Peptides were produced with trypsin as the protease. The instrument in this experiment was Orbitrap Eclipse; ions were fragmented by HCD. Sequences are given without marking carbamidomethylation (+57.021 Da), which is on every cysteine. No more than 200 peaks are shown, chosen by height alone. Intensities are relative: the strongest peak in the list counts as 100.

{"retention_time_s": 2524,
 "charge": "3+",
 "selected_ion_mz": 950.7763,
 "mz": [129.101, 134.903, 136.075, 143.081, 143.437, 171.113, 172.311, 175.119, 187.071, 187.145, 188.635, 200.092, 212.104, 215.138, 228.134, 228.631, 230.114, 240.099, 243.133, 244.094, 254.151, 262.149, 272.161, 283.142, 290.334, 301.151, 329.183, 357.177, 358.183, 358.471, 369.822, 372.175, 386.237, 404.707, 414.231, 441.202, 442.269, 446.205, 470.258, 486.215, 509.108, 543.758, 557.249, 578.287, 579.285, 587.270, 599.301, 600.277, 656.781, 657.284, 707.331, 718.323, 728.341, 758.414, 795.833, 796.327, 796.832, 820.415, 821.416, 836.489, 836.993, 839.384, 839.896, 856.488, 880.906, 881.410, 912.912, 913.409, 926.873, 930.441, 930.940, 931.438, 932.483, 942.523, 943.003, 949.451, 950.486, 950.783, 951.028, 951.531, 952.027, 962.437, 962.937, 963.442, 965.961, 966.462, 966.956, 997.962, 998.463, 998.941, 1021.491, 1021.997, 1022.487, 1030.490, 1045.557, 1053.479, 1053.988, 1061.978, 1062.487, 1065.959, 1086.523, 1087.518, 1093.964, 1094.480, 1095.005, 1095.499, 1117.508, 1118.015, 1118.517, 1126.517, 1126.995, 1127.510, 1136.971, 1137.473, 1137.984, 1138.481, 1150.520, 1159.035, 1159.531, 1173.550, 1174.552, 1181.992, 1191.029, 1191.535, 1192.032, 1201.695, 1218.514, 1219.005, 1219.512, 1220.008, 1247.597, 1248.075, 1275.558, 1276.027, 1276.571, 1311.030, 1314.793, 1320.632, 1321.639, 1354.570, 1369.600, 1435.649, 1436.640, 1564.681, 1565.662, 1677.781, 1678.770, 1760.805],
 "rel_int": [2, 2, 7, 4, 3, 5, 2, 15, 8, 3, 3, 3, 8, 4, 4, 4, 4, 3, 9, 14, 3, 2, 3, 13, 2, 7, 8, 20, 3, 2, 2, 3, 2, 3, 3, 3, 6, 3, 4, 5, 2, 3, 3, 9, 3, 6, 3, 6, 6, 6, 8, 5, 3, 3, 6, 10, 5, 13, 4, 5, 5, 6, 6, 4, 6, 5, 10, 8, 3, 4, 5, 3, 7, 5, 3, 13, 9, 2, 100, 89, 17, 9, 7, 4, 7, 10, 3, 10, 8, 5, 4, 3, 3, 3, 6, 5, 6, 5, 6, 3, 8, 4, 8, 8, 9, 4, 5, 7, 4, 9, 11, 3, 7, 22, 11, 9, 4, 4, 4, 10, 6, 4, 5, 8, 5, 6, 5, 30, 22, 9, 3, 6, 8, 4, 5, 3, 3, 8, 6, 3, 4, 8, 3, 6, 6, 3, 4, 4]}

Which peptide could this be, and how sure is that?
IGGELEEQAVM[+15.9949]LEDFSHELESTQSR [99%]

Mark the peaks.
175.119 (y1), 262.149 (y2), 578.287 (y5), 707.331 (y6), 820.415 (y7), 1086.523 (y9), 543.758 (y9++), 587.270 (y10++), 1320.632 (y11), 1435.649 (y12), 718.323 (y12++), 1564.681 (y13), 839.384 (y14++), 912.912 (y15++), 962.437 (y16++), 997.962 (y17++), 1061.978 (y18++), 1126.517 (y19++), 1191.029 (y20++), 1247.597 (y21++), 171.113 (b2), 228.134 (b3), 357.177 (b4), 470.258 (b5), 599.301 (b6), 728.341 (b7), 1173.550 (b11), 1677.781 (b15), 1760.805 (y15-CH4SO), 880.906 (y15-CH4SO++), 930.441 (y16-CH4SO++), 965.961 (y17-CH4SO++), 1053.479 (y18-NH3++), 1117.508 (y19-H2O++), 1159.035 (y20-CH4SO++), 329.183 (a4), 442.269 (a5), 244.094 (internal GGE), 372.175 (internal ELE), 446.205 (internal QAVM[+15.9949]), 358.183 (b4 isotope), 579.285 (y5 isotope), 821.416 (y7 isotope), 881.410 (y15-CH4SO++ isotope), 913.409 (y15++ isotope), 930.940 (y16-CH4SO++ isotope), 931.438 (y16-CH4SO++ 2nd isotope), 962.937 (y16++ isotope), 963.442 (y16++ 2nd isotope), 966.462 (y17-CH4SO++ isotope), 966.956 (y17-CH4SO++ 2nd isotope), 998.463 (y17++ isotope), 1053.988 (y18-NH3++ isotope), 1062.487 (y18++ isotope), 1087.518 (y9 isotope), 1118.015 (y19-H2O++ isotope), 1118.517 (y19-H2O++ 2nd isotope), 1159.531 (y20-CH4SO++ isotope), 1174.552 (b11 isotope), 1191.535 (y20++ isotope), 1192.032 (y20++ 2nd isotope), 1321.639 (y11 isotope), 1436.640 (y12 isotope), 1678.770 (b15 isotope)
Probably mixed in: AASAIYSGYIFDYDYYRDDFYDR, charge 3, m/z 950.42; its peaks: 143.081 (b2), 230.114 (b3), 301.151 (b4), 414.231 (b5), 600.277 (y4)